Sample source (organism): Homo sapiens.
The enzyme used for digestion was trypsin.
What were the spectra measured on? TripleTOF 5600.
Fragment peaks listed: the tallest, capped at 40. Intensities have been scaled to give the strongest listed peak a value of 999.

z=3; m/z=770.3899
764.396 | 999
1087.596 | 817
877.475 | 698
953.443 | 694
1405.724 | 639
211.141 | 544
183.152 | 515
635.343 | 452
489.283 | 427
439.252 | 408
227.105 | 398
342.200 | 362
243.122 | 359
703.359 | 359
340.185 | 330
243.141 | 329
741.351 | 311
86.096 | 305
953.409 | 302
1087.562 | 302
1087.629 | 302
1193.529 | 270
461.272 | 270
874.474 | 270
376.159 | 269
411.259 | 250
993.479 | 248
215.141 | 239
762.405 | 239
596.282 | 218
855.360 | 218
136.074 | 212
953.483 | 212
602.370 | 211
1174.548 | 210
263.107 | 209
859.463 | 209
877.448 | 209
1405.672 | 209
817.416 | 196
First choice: LEVFLC[+57.0215]C[+57.0215]ATQPIIESSSNIK
Confidence: 0.90
Calculated mass: 2308.1443 Da | Matched intensity: 31% | Cleavages seen: 5 of 19 | Source protein: Protein XRP2 (RP2, O75695) | Position in protein: 125-144 | Order not fixed by the main ion series: L1-V3, F4-Q10, P11-I12, I13-E14, S17-K20
Fragment annotation: {"461.272": "y4", "635.343": "y6", "877.475": "y8", "1087.596": "y10", "342.200": "b3", "859.463": "y8-18", "215.141": "a2", "764.396": "precursor-18^3+", "86.096": "imm. L/I"}